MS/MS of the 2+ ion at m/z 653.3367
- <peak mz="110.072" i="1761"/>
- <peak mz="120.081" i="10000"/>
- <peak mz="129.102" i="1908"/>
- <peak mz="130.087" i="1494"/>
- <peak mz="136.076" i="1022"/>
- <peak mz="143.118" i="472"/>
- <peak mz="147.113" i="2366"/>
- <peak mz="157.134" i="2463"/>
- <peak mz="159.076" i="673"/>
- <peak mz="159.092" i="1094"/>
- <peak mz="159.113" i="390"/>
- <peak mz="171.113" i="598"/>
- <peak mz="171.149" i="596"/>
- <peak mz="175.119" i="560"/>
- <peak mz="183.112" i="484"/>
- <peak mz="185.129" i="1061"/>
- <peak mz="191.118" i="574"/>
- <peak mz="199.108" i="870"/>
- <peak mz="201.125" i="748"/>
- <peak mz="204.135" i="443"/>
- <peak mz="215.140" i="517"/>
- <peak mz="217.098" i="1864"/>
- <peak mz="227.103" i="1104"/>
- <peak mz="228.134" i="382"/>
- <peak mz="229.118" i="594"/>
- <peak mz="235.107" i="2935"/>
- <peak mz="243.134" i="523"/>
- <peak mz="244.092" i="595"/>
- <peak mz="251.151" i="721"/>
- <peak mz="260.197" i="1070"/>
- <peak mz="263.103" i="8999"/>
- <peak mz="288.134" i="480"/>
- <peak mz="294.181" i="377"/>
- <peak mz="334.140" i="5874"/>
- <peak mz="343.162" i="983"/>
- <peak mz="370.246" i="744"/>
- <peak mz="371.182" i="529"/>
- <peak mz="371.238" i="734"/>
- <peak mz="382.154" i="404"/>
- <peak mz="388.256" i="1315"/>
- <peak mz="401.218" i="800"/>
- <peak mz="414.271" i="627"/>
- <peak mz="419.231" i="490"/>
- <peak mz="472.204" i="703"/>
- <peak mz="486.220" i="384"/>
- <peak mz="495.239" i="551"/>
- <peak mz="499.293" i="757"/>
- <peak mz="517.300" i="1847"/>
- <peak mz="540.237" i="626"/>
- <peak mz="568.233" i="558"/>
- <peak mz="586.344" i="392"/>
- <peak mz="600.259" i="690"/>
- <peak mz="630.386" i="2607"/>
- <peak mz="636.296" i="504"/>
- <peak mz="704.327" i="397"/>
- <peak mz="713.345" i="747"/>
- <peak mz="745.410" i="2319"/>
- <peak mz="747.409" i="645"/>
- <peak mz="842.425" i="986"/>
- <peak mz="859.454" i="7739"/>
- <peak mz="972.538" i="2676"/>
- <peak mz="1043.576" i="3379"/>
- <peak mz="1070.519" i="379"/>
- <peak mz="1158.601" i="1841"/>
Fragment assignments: 147.113 is y1, 260.197 is y2, 388.256 is y3, 517.300 is y4, 630.386 is y5, 745.410 is y6, 859.454 is y7, 972.538 is y8, 1043.576 is y9, 1158.601 is y10, 263.103 is b2, 334.140 is b3, 129.102 is y1-18, 130.087 is y1-17, 370.246 is y3-18, 499.293 is y4-18, 842.425 is y7-17, 235.107 is a2, 157.134 is internal-AL-28, 185.129 is internal-AL, 201.125 is internal-DL-28, 215.140 is internal-LE-28, 228.134 is internal-LN, 229.118 is internal-DL, 243.134 is internal-LE, 343.162 is internal-LND, 472.204 is internal-NDLE, 486.220 is internal-DLEQ, 120.081 is F immonium
Leading candidate: FDALNDLEQLK (almost certain)
Modified residues: none
Theoretical neutral mass: 1304.6612 Da
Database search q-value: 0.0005
Measured neutral mass: 1304.659 Da
Residues the ladder does not order: none

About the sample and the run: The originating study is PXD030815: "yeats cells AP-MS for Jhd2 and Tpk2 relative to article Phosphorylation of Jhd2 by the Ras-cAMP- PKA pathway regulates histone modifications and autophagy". Sample from Saccharomyces cerevisiae. The sample: material: affinity-purified protein complexes from cell lysate; medium: YPD rich medium; time: grown to OD600 1.0; extract: anti-FLAG or IgG bead affinity purification, on-bead trypsin digest. Peptides were generated by digestion with trypsin. Spectra from Q Exactive HF, fragmentation method HCD.